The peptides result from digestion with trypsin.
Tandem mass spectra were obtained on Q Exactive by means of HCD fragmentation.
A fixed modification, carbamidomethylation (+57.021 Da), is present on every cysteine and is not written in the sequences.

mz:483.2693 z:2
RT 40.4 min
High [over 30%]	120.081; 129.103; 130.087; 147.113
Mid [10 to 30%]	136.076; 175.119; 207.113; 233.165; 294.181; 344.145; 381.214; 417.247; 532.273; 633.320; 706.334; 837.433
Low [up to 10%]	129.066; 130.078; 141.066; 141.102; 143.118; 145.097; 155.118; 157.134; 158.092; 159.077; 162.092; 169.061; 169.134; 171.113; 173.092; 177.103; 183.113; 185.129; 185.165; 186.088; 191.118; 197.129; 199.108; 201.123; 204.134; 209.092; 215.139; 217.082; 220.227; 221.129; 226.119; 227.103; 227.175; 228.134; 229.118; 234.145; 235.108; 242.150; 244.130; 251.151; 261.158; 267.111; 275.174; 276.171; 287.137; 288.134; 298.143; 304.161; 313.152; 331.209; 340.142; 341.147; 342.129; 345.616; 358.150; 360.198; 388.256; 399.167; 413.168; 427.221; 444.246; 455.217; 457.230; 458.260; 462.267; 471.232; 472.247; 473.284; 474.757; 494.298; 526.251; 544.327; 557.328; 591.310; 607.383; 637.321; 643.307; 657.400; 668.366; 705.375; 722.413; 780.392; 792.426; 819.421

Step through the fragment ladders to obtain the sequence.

For precursor m/z 483.2693 and charge 2+: neutral mass 964.524 Da.

Here is the y series, read from the C-terminus and starting from water plus a proton (19.018):
y1 147.113: +128.095 = K
y2 294.181: +147.068 = F
y3 381.214: +87.033 = S
y4 494.298: +113.084 = L/I
y5 607.383: +113.085 = L/I
y6 722.413: +115.030 = D
y7 837.433: +115.020 = D
Taking the last y ion from MH+ leaves 128.10 = K

b series | from N-terminus | start H+ (1.007):
b2 244.130: +243.123 = possibly D + K, or R + S (order not shown)
b ion 819.421: +575.291 = a stretch that the mass alone does not identify
From the final b ion to the whole peptide (MH+ minus water): 128.10 = K

Peptide: KDDILSFK | calculated mass: 964.523 Da. Note that the steps do not separate L from I.

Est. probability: 99%
Ion assignments:
147.11  y1
294.18  y2
381.21  y3
494.30  y4
607.38  y5
722.41  y6
837.43  y7
244.13  b2
819.42  b7
129.10  y1-H2O
130.09  y1-NH3
276.17  y2-H2O
226.12  b2-H2O
227.10  b2-NH3
341.15  b3-H2O
342.13  b3-NH3
455.22  b4-NH3
474.76  p-NH3²⁺
344.15  DDI internal
457.23  DDIL internal
120.08  F immonium